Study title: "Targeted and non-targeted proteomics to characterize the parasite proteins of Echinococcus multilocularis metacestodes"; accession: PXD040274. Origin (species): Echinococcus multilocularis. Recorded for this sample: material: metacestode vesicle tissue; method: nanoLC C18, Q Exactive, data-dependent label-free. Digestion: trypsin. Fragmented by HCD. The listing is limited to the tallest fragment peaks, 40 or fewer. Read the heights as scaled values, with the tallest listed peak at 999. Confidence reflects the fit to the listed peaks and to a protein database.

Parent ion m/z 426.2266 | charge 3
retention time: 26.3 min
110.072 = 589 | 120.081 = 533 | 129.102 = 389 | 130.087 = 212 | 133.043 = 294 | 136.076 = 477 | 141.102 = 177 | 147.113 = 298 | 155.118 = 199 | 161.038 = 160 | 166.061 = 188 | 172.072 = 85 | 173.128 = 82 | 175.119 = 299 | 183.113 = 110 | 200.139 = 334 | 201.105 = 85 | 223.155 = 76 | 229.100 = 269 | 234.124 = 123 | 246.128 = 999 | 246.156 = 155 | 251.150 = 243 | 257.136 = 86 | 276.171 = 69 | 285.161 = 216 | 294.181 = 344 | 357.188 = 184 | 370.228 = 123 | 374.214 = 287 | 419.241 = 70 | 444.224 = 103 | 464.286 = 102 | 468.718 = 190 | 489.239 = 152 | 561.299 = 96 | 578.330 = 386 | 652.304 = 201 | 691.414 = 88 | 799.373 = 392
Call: QALDHFTVAFK
Probability correct: 90%
Mods: none; Chemical formula: C60H89N15O16; Monoisotopic mass: 1275.6612 Da; Bonds covered: 4 of 10; Taxon: Echinococcus multilocularis
Interpreted peaks: {"y1": 147.113, "y2": 294.181, "y3++": 183.113, "y4": 464.286, "y1-H2O": 129.102, "y1-NH3": 130.087, "y2-H2O": 276.171, "H immonium": 110.072, "F immonium": 120.081}